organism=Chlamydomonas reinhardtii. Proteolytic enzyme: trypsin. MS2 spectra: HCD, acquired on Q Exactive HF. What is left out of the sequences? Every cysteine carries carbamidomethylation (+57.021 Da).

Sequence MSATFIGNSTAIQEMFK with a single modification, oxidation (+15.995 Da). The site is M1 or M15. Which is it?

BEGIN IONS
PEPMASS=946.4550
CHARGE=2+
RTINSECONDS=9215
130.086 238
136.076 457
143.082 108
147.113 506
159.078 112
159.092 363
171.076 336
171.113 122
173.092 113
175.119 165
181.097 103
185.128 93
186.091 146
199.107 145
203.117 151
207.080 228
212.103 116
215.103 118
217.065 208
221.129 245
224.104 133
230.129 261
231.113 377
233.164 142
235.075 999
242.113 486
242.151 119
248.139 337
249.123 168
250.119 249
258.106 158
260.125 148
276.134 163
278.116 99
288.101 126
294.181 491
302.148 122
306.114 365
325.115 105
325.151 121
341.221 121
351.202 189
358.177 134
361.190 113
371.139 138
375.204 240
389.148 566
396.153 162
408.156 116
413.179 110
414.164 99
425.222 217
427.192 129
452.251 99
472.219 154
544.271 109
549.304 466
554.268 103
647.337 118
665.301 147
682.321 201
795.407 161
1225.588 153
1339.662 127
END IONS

Ion evidence (b2+ at 235.075, b3+ at 306.114 and y3+ at 425.222) fits M1, not M15. The modification sits at M1, so the peptide is M(ox)SATFIGNSTAIQEMFK.

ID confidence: secure
Ion assignments:
- 130.086: y1-NH3+
- 147.113: y1+
- 171.076: b2-CH4SO+
- 207.080: a2+
- 217.065: b2-H2O+
- 235.075: b2+
- 242.113: b3-CH4SO+
- 260.125: internal SAT
- 278.116: a3+
- 288.101: b3-H2O+
- 294.181: y2+
- 306.114: b3+
- 389.148: b4-H2O+
- 408.156: internal EMF
- 425.222: y3+
- 554.268: y4+
- 665.301: y5-NH3+
- 682.321: y5+
- 795.407: y6+
- 1225.588: y11+